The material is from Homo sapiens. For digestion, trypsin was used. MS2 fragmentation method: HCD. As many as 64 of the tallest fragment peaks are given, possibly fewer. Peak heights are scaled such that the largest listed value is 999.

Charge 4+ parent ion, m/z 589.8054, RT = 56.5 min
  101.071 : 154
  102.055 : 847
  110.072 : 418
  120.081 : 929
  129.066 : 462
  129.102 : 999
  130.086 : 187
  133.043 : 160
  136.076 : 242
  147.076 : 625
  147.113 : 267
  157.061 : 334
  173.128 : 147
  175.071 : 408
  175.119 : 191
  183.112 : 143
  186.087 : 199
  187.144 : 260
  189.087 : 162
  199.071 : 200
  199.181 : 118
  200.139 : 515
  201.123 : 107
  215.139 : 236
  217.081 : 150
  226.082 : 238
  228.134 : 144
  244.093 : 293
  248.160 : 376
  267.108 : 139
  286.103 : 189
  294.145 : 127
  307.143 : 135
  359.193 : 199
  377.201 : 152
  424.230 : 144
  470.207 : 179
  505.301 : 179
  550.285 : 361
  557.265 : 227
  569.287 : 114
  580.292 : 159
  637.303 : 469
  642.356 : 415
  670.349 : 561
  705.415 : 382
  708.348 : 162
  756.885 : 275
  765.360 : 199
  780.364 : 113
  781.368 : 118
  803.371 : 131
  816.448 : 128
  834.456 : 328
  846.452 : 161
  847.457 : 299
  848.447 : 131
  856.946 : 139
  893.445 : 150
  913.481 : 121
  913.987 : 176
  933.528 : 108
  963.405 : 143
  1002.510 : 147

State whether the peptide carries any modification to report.
No.

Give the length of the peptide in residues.
21 residues.

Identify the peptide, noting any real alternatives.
{"SSENILTVHEQANVESLKETK": "99%"}

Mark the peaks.
imm. Q 101.071, imm. E 102.055, imm. H 110.072, y1-H2O 129.102, y1-NH3 130.086, a2 147.076, y1 147.113, b2-H2O 157.061, b2 175.071, y2 248.160, b3-H2O 286.103, y3-H2O 359.193, y3 377.201, y4 505.301, y6 705.415, y13^2 756.885, y7-H2O 816.448, y7 834.456, y15^2 856.946, y16^2 913.481, y16^2 isotope 913.987, y8 933.528

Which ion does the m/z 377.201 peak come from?
The peak at m/z 377.201 is y3: the last 3 residues (ETK), charge 1+.

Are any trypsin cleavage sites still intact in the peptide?
Yes, 1; the enzyme did not cut after K18.

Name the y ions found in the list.
y1, y2, y3, y4, y6, y7, y8, y13, y15 and y16.

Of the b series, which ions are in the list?
b2.